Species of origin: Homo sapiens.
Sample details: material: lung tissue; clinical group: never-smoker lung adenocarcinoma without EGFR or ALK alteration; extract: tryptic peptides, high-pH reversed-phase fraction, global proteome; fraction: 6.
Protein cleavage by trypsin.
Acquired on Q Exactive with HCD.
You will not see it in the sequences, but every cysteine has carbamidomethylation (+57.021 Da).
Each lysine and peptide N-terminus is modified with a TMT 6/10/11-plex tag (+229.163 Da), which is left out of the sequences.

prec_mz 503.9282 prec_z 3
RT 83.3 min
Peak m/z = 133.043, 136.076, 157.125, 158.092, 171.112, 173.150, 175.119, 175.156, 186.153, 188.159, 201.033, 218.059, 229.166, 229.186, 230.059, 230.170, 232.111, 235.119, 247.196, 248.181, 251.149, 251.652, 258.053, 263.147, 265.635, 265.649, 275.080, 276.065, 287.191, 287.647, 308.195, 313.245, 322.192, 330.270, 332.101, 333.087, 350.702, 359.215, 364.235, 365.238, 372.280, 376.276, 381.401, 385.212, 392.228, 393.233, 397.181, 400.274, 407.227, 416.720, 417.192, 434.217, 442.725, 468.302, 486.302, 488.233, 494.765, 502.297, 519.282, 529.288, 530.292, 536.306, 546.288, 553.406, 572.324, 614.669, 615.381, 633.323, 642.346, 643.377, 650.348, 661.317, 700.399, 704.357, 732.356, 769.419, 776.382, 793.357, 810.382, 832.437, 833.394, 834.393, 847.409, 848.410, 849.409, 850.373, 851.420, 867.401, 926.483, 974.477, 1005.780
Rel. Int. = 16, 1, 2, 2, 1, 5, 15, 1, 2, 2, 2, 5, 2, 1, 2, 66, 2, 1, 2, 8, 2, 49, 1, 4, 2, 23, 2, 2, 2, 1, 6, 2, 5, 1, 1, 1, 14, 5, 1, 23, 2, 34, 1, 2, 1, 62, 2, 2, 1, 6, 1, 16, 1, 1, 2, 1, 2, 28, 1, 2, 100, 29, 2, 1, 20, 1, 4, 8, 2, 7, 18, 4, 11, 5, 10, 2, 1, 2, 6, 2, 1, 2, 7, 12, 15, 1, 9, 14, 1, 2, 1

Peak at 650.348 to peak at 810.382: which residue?
The match is cysteine (C) with carbamidomethylation: gap 160.034, residue mass 160.031.

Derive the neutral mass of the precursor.
1508.763 Da, where the mass equals 3 times (m/z − 1.00728).

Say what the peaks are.
376.276 -> y1, 536.306 -> y2, 650.348 -> y3, 810.382 -> y4, 867.401 -> y5, 393.233 -> b1, 530.292 -> b2, 265.649 -> b2²⁺, 643.377 -> b3, 322.192 -> b3²⁺, 700.399 -> b4, 350.702 -> b4²⁺, 974.477 -> b6, 519.282 -> y2-NH3, 633.323 -> y3-NH3, 793.357 -> y4-NH3, 397.181 -> y4-NH3²⁺, 850.373 -> y5-NH3, 365.238 -> a1, 502.297 -> a2, 615.381 -> a3, 171.112 -> int. LG, 218.059 -> int. GC, 251.149 -> int. HL, 275.080 -> int. CN, 332.101 -> int. GCN, 133.043 -> imm C(cam), 136.076 -> imm Y, 230.170 -> intact tag

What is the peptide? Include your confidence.
YHLGCNCK
Confidence: 99%

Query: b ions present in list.
b1, b2, b3, b4 and b6.

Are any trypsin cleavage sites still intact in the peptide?
The peptide contains none.

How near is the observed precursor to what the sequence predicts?
Using the theoretical m/z of 503.9284, one obtains an error of -0.4 ppm.

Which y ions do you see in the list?
y1, y2, y3, y4 and y5.